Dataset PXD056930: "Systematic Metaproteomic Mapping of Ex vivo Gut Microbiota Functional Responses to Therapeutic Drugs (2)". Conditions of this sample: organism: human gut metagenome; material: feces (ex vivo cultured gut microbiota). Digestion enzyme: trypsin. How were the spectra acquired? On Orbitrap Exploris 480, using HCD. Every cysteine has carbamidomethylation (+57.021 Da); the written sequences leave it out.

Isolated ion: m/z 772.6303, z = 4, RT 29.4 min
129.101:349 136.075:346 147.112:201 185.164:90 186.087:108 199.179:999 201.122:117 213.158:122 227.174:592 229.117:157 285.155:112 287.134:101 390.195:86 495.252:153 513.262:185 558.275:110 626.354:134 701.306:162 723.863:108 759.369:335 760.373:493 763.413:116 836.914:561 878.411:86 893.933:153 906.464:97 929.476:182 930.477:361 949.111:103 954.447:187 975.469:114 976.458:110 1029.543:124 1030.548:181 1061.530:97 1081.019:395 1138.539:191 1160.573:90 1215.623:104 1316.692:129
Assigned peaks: 147.112: y1+; 390.195: y3+; 878.411: y8+; 723.863: y13++; 836.914: y15++; 558.275: y15+++; 893.933: y16++; 975.469: y17++; 1081.019: y19++; 1138.539: y20++; 759.369: y20+++; 954.447: y25+++; 227.174: b2+; 129.101: y1-H2O+; 199.179: a2+; 185.164: internal IV-CO; 186.087: internal AN; 201.122: internal VE-CO; 213.158: internal IV; 229.117: internal VE; 136.075: immonium Y
Top hit: LIVENDKDPNYNPELRPTTGSWSANEK
Estimated probability: 90%
Modifications: none | Elemental formula: C134H207N37O47 | Monoisotopic mass: 3086.4945 Da | Mass error: -0.8 ppm | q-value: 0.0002 | Neutral mass: 3086.492 Da | Order not fixed by the main ion series: V3-K7, P9-N10, P13-E14, L15-T19, G20-A24, N25-E26